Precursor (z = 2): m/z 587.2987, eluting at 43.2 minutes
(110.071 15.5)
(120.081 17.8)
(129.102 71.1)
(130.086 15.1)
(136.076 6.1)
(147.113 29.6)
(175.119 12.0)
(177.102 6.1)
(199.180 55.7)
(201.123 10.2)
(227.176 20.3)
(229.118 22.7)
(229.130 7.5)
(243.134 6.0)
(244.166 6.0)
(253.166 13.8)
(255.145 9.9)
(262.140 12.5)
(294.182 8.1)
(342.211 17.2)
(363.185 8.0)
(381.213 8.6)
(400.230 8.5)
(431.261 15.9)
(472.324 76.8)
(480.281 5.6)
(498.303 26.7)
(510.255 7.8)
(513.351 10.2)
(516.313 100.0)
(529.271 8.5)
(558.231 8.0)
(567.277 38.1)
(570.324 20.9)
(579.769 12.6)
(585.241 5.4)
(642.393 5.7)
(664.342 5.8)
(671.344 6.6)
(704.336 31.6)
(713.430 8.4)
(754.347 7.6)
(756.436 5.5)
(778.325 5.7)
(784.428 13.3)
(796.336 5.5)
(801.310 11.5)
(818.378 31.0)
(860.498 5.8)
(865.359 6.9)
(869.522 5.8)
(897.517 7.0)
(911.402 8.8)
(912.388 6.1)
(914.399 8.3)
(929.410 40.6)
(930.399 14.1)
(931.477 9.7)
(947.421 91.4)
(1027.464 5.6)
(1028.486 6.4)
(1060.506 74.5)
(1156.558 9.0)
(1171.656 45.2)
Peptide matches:
1. LLENHGFTDK (confidence 99%)
Chemical formula: C52H80N14O17
Calculated monoisotopic mass: 1172.5826 Da
Intensity explained: 49%
Bonds covered: 9 of 9
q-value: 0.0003
Neutral mass: 1172.583 Da
Order not shown by the fragments: none
What each peak is:
110.07  immonium H
120.08  immonium F
129.10  y1-H2O+
130.09  y1-NH3+
147.11  y1+
199.18  a2+
227.18  b2+
243.13  int(LE)
262.14  y2+
363.19  y3+
510.26  y4+
567.28  y5+
664.34  b6+
704.34  y6+
818.38  y7+
929.41  y8-H2O+
930.40  y8-NH3+
947.42  y8+
1060.51  y9+

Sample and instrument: Digest: trypsin. MS/MS acquired on Orbitrap Exploris 480.